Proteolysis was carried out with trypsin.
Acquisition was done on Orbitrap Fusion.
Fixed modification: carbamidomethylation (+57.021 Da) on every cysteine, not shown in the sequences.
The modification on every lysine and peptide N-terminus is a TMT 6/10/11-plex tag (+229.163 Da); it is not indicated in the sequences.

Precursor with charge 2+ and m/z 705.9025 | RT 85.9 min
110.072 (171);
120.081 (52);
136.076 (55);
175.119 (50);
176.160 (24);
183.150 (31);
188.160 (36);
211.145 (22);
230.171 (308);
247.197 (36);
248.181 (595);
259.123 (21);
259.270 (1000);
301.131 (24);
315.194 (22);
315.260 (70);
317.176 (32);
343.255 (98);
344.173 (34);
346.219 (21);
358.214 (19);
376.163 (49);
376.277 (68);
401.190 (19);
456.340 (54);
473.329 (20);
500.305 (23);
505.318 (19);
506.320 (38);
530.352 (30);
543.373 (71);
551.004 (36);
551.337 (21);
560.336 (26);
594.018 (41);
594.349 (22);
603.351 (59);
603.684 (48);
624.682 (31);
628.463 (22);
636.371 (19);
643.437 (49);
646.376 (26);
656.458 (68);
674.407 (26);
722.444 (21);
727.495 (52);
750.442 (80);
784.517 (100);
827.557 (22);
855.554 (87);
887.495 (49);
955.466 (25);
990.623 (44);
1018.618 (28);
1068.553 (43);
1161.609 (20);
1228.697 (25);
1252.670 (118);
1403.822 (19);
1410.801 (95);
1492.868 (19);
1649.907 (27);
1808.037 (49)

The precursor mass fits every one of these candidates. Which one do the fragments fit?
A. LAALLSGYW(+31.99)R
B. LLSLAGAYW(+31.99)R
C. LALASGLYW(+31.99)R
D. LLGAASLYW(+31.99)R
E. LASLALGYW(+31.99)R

The answer is LLSLAGAYW(+31.99)R, option B.

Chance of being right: 90%
Fragment annotation: whole tag 230.171, b6 784.517, b1 343.255, parent 1410.801, b7 855.554, b3 543.373, a1 315.260, b4 656.458, Imm-Y 136.076, b2 456.340, b5 727.495, y1 175.119, y2-NH3 376.163, a8 990.623, y9 1068.553, b8 1018.618, y8 955.466, a4 628.463, a7 827.557